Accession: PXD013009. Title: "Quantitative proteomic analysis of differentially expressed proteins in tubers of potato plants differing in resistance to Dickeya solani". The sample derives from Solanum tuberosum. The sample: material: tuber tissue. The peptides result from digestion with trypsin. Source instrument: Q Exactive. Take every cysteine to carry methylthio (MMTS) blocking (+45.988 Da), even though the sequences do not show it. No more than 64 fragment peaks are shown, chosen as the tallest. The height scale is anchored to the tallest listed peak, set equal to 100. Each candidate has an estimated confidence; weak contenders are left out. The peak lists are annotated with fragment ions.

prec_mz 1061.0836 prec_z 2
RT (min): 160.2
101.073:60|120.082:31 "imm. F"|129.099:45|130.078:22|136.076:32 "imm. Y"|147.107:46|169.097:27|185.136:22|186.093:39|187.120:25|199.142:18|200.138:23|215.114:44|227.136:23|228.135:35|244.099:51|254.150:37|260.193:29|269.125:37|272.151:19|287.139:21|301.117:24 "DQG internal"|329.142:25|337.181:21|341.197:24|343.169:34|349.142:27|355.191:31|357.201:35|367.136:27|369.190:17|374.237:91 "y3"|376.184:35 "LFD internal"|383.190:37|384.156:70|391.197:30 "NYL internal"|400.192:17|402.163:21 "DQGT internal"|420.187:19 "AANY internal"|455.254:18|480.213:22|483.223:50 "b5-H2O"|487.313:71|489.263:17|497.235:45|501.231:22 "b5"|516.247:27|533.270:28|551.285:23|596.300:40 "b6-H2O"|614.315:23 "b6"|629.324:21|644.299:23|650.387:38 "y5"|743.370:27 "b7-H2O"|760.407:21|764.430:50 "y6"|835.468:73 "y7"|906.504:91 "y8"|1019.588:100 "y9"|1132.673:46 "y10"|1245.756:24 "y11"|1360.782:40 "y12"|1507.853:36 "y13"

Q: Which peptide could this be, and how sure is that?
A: VDQGTLFDLILAANYLNIK
Confidence: near certain
Next best: none close